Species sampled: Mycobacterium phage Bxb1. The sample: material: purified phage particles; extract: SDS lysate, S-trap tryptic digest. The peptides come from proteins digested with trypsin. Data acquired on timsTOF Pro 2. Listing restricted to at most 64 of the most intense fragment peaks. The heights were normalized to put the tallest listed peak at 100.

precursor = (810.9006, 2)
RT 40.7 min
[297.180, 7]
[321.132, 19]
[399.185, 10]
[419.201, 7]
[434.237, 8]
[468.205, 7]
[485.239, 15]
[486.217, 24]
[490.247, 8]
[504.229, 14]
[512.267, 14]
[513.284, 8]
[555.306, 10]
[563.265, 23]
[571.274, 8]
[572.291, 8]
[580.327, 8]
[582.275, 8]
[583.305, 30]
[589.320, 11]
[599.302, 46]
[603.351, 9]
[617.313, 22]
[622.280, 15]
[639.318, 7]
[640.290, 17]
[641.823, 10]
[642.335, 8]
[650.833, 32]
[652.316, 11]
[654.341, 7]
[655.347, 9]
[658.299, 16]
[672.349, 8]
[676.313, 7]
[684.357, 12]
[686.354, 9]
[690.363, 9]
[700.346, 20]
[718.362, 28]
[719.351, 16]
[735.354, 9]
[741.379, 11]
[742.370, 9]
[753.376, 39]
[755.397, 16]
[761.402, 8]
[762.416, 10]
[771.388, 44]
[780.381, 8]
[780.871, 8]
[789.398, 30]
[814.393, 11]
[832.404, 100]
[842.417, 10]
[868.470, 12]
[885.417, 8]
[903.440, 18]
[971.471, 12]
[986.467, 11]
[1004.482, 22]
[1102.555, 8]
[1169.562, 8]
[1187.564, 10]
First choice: DLTSSLTAPTAELASGS (fairly confident)
PTMs: none | Elemental formula: C67H113N17O29 | Calculated mass: 1619.7890 Da | Matched intensity: 51% | Bond coverage: 6 of 16 | Organism: Mycobacterium phage | Residues the ladder does not order: D1-S5, T10-A11, E12-S17
Labelled peaks: 832.404: y9; 599.302: b6-H2O; 771.388: b8-H2O; 789.398: b8; 583.305: int PTAELA; 718.362: b7; 486.217: b5-H2O; 563.265: y6; 1004.482: y11; 617.313: b6; 700.346: b7-H2O; 903.440: y10; 504.229: b5; 512.267: int PTAEL; 589.320: a6; 814.393: y9-H2O; 399.185: b4-H2O; 690.363: a7; 735.354: y8; 1169.562: b12-H2O; 761.402: a8